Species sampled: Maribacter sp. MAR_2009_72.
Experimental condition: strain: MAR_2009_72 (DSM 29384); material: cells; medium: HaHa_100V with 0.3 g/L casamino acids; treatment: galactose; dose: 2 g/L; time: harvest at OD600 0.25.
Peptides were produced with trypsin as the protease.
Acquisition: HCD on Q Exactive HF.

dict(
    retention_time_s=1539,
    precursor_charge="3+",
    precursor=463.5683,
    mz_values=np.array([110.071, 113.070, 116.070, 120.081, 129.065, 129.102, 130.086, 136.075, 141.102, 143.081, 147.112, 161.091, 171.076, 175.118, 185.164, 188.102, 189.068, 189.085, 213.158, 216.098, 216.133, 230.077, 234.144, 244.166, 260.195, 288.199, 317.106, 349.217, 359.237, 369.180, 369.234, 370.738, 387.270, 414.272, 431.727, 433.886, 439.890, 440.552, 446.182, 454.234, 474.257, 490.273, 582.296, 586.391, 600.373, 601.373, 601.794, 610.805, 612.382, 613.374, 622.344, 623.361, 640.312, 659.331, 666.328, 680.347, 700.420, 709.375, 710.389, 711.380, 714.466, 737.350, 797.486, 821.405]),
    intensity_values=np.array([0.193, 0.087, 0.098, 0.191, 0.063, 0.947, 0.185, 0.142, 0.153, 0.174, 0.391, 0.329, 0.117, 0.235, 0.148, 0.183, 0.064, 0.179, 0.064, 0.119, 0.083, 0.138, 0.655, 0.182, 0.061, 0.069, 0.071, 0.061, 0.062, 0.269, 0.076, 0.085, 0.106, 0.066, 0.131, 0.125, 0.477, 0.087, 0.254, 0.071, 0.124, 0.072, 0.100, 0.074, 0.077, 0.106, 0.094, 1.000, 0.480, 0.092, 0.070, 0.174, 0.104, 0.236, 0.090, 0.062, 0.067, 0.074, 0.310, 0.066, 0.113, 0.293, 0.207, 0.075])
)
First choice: APGTDRETAMAIR (confidence 0.99)
Calculated monoisotopic mass: 1387.6878 Da | Error: -3.4 ppm | Share of listed intensity explained: 23% | Backbone bonds with an ion: 8 of 12 | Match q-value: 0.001
Fragment annotation:
- 175.12: y(1)
- 288.20: y(2)
- 359.24: y(3)
- 490.27: y(4)
- 474.26: y(8) 2+
- 582.30: y(10) 2+
- 610.81: y(11) 2+
- 659.33: y(12) 2+
- 439.89: y(12) 3+
- 601.79: y(11)-H2O 2+
- 141.10: a(2)